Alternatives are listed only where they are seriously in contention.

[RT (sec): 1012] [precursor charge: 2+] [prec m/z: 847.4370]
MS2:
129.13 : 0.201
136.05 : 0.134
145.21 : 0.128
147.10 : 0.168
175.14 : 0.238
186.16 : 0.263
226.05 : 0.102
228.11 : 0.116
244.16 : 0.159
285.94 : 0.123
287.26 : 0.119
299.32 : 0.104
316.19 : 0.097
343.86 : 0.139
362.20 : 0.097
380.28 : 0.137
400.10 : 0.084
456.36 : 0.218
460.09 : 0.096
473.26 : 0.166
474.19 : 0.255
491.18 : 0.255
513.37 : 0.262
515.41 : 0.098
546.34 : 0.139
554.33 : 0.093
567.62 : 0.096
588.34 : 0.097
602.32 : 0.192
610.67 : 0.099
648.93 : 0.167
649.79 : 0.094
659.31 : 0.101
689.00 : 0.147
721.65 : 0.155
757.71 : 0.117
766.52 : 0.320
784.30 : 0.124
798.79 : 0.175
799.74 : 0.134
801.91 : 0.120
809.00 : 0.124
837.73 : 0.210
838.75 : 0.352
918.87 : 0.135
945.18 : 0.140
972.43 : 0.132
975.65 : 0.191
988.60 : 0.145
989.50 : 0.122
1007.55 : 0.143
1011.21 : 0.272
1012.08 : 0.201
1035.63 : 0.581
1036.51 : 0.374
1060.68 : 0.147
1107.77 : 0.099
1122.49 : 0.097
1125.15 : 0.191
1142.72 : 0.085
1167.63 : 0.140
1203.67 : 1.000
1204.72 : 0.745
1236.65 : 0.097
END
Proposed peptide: FGTGQPAPTAPRPPGDK
Reliability: good, 90%
Modified residues: none
Elemental formula: C75H116N22O23
Calculated monoisotopic mass: 1692.8584 Da
Precursor error: +0.6 ppm
Matched intensity: 44%
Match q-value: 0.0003
Measured neutral mass: 1692.859 Da
Residues whose order the peaks leave open: F1-Q5, P8-A10, P11-R12, P13-D16
Ion assignments:
y1: 147.10
y5: 513.37
y7: 766.52
y10: 1035.63
y12: 1203.67
b5: 491.18
b6: 588.34
b7: 659.31
y1-H2O: 129.13
y2-H2O: 244.16
b5-H2O: 473.26
b5-NH3: 474.19
b11-H2O: 1007.55
precursor-H2O^2: 838.75
y10+i: 1036.51
y12+i: 1204.72

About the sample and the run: Species: Homo sapiens. GFP-Trap pull-down from transfected HEK cell lysates, on-bead trypsin/LysC digestion, C18 StageTip desalting; nanoLC C18 50 cm, 100 min gradient, Orbitrap Fusion with HCD and ion-trap MS/MS; Sequest HT/Proteome Discoverer search results (.msf). Sample conditions: strain: HEK; material: cell lysate; extract: GFP-Trap immunoprecipitation, on-bead trypsin/LysC digest; time: 2 days after transfection. Cleaved with trypsin. Mass spectrometer Orbitrap Fusion, fragmentation HCD. Expect fragment mass errors of up to 0.5 m/z.